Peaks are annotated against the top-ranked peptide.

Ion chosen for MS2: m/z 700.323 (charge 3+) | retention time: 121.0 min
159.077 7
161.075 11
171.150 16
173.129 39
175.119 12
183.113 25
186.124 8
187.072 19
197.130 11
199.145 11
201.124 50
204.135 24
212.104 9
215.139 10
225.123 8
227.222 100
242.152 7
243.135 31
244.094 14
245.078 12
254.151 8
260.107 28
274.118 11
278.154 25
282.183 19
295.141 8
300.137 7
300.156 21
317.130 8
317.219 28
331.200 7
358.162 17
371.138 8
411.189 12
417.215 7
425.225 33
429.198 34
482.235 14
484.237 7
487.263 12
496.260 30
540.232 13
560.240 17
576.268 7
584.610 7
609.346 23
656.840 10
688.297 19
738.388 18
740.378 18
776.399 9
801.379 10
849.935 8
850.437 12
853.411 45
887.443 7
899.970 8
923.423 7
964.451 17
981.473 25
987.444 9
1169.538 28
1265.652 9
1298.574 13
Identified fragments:
y7	853.411
b4	429.198
y3	425.225
y4	496.260
y10	1169.538
y8	981.473
y2	278.154
y5	609.346
b3	300.156
b2	187.072
b6	688.297
y6	738.388
DLE internal	358.162
b5	560.240
y8-NH3	964.451
y8-H2O++	482.235
y11	1298.574
b4-H2O	411.189
b7	801.379
b9	987.444
GMQ internal	317.130
y10-H2O++	576.268
a2	159.077
Leading candidate: ADLEMQIEGMQDELAFMK
Estimated probability: 0.99
Modified residues: none
Formula: C89H143N21O31S3
Bond coverage: 15 of 17
Source protein: Keratin 94 (krt94, Q05AL9)
Organism: Danio rerio
Neutral mass: 2097.947 Da
Stretches of unproven order: A1-D2, M17-K18

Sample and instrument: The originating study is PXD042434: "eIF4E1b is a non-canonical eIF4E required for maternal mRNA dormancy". Source species: Danio rerio. Proteins were cut into peptides with trypsin. The peptide ions were fragmented by HCD.